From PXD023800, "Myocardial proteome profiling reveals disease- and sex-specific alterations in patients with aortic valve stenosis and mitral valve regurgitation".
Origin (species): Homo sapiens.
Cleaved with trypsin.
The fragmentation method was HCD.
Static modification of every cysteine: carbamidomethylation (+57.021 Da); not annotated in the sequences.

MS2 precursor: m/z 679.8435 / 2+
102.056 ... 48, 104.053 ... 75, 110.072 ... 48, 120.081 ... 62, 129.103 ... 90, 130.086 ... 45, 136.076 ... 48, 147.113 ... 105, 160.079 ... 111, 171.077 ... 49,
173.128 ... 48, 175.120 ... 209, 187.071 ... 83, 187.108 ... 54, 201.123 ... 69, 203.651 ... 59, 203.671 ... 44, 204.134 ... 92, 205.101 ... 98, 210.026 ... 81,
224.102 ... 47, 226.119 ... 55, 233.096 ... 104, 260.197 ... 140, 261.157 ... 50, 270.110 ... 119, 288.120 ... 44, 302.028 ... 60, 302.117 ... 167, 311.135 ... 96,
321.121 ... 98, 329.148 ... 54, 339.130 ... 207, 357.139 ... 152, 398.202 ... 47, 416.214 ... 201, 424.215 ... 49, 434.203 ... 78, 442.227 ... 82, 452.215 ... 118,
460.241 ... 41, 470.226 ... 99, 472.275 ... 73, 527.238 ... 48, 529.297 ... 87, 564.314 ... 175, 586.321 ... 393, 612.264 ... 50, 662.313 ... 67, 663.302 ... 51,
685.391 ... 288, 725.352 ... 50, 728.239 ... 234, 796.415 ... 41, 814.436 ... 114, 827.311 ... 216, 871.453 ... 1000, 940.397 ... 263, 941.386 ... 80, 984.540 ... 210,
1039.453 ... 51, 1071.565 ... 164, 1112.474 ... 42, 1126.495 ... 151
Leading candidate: EGTSLGEVGGPDLK 0.99
Formula: C57H95N15O23; Precursor error: -0.1 ppm; Source protein: Nidogen-2 (NID2, Q14112); Protein positions: 367-380; Protein's organism: Homo sapiens; Stretches of unproven order: E1-G2, P11-D12
Explained peaks:
m/z 102.056: a1+
m/z 129.103: y1-H2O+
m/z 130.086: y1-NH3+
m/z 147.113: y1+
m/z 173.128: SL-CO internal
m/z 187.071: b2+
m/z 201.123: SL internal
m/z 260.197: y2+
m/z 270.110: b3-H2O+
m/z 288.120: b3+
m/z 357.139: b4-H2O+
m/z 470.226: b5-H2O+
m/z 472.275: y4+
m/z 529.297: y5+
m/z 586.321: y6+
m/z 685.391: y7+
m/z 796.415: y8-H2O+
m/z 814.436: y8+
m/z 871.453: y9+
m/z 984.540: y10+
m/z 1071.565: y11+